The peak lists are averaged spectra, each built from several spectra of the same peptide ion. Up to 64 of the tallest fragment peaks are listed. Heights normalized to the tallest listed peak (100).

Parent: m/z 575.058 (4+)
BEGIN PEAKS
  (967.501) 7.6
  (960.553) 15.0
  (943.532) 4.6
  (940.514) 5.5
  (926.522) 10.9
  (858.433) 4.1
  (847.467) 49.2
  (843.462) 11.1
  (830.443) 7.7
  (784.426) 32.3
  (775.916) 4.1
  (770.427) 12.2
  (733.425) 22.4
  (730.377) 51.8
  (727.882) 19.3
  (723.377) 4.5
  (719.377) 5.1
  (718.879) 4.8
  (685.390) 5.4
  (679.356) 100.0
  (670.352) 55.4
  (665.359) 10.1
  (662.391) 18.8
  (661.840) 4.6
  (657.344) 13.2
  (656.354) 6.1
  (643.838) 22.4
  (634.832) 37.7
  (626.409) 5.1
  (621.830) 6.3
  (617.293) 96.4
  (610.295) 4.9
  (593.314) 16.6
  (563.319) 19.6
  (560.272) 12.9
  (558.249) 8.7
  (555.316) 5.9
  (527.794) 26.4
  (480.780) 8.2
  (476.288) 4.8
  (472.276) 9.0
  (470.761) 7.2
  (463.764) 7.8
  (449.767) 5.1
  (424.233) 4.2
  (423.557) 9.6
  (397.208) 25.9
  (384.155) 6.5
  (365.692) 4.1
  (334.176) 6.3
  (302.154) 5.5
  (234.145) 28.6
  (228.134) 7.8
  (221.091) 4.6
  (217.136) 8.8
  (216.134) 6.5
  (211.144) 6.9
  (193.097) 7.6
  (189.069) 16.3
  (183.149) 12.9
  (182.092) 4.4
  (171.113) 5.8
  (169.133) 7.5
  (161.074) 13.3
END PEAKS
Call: KRLVEYHQMTAPLIGYYSK, probability 99%
Molecular formula: C106H165N27O28S; Monoisotopic mass: 2296.2038 Da; Taxon: Escherichia coli; Order taken from the database: K1-H7, S18-K19
Interpreted peaks: 171.11 internal IG; 183.15 internal PL-CO; 193.10 internal GY-CO; 211.14 internal PL; 216.13 y2-H2O; 221.09 internal GY; 234.15 y2; 334.18 internal IGY; 365.69 y6²⁺; 384.16 internal GYY; 397.21 y3; 463.76 b7²⁺; 470.76 y8²⁺; 527.79 b8²⁺; 560.27 y4; 593.31 b9²⁺; 617.29 y5; 634.83 b10-H2O²⁺; 643.84 b10²⁺; 670.35 b11-H2O²⁺; 679.36 b11²⁺; 718.88 b12-H2O²⁺; 719.38 b12-NH3²⁺; 727.88 b12²⁺; 730.38 y6; 775.92 b13-NH3²⁺; 784.43 b13²⁺; 843.46 y7; 926.52 b7; 940.51 y8

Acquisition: The biological material was derived from Escherichia coli. Fragmentation: HCD.